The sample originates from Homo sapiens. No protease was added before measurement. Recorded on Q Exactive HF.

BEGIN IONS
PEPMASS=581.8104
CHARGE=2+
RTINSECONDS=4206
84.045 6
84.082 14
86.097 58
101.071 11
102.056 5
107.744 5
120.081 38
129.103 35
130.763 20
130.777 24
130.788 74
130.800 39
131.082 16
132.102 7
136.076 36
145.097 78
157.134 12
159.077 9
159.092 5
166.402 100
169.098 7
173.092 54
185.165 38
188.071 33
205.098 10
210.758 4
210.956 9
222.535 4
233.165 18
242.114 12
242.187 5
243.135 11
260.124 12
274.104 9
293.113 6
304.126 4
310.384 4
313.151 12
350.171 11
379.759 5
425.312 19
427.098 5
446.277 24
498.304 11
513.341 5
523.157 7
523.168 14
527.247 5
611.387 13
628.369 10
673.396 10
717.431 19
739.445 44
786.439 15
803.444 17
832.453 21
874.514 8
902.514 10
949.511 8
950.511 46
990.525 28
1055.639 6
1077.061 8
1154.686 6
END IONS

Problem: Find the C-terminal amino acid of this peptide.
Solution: It is tryptophan (W).

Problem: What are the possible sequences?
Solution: {"TASADGTIKLW": 0.99}

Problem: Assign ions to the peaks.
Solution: 84.082 [Imm-K-NH3], 86.097 [Imm-L/I], 145.097 [a2], 159.092 [Imm-W], 173.092 [b2], 205.098 [y1], 242.114 [b3-H2O], 260.124 [b3], 274.104 [internal SAD], 313.151 [b4-H2O], 446.277 [y3], 717.431 [y6], 832.453 [y7], 990.525 [y9]

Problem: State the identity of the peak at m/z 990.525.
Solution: m/z 990.525 corresponds to y9, i.e. the last 9 residues (SADGTIKLW), charge 1+.